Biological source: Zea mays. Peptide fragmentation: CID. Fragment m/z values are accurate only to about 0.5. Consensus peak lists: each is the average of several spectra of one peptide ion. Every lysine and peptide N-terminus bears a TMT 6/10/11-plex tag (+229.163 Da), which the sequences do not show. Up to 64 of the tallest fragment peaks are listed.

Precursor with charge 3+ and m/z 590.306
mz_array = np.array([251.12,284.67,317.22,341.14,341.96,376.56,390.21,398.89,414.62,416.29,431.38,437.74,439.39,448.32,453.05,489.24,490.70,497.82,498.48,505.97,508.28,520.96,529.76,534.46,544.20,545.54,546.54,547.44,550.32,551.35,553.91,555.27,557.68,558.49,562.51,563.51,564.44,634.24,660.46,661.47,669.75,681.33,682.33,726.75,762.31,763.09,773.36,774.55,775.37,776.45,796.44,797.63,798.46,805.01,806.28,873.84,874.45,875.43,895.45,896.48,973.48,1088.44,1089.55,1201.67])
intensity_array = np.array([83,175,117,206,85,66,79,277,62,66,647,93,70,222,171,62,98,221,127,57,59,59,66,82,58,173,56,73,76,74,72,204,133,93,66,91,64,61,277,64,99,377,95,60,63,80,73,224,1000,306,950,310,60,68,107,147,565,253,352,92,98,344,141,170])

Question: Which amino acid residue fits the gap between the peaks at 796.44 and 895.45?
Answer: That is a gap of 99.01, so it matches valine (V) (residue mass 99.07).

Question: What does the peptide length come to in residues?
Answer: Residues: 14.

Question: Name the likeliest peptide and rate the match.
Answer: SVEDDVVDLHNAAR
Confidence in the match: 99%

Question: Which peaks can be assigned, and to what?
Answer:
431.38: y4
284.67: y5++ +H
681.33: y6 +L
341.14: y6++
796.44: y7 +D
398.89: y7++
895.45: y8 +V
448.32: y8++
497.82: y9++ +V
555.27: y10++ +D
416.29: b2 +SV
660.46: b4 +ED
775.37: b5 +D
874.45: b6 +V
973.48: b7 +V
1088.44: b8 +D
1201.67: b9 +L
669.75: b10++ +H
762.31: b12++ +NA
550.32: y5-H2O
439.39: y8-H2O++
317.22: y3 or b1
661.47: b4 isotope
682.33: y6 isotope
776.45: b5 isotope
797.63: y7 isotope
875.43: b6 isotope
896.48: y8 isotope
1089.55: b8 isotope

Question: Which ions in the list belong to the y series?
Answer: y4, y5, y6, y7, y8, y9 and y10.